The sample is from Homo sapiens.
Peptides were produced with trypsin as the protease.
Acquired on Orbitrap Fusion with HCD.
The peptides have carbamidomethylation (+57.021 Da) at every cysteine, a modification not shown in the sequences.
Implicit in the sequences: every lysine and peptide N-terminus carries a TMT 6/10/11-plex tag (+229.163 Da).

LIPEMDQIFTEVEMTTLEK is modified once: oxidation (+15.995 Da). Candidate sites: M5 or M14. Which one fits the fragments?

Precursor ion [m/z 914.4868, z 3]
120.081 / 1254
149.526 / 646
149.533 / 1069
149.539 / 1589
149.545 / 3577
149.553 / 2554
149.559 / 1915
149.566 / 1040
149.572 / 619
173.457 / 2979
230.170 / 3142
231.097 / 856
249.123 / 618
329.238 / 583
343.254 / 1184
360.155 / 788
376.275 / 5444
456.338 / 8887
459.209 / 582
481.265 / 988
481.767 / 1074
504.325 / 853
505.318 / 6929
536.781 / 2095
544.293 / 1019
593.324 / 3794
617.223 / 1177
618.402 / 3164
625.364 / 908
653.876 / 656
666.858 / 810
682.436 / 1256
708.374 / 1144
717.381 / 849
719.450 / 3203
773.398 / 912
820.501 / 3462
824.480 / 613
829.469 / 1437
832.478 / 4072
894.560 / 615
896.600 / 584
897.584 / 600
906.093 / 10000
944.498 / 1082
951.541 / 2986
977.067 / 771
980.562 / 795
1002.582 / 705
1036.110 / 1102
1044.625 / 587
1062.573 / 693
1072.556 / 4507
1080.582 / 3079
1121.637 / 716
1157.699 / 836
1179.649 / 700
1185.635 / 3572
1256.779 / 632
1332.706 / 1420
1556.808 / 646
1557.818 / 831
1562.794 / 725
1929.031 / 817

The position is M5, as in LIPEM[Oxidation]DQIFTEVEMTTLEK. Ion(s) b7 at 1072.556, y7 at 1080.582 and b8 at 1185.635: match for M5, no match for M14.

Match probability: 99%
Matched peaks: 376.275 is y1, 505.318 is y2, 618.402 is y3, 719.450 is y4, 820.501 is y5, 951.541 is y6, 1080.582 is y7, 1179.649 is y8, 1556.808 is y11, 343.254 is b1, 456.338 is b2, 682.436 is b4, 829.469 is b5, 944.498 is b6, 1072.556 is b7, 1185.635 is b8, 1332.706 is b9, 1562.794 is b11, 1062.573 is y7-18, 1121.637 is b8-64, 231.097 is internal TE, 249.123 is internal FT, 459.209 is internal TEVE, 617.223 is internal PEM[Oxidation]DQ, 120.081 is imm(F), 230.170 is whole tag, 1557.818 is y11 iso1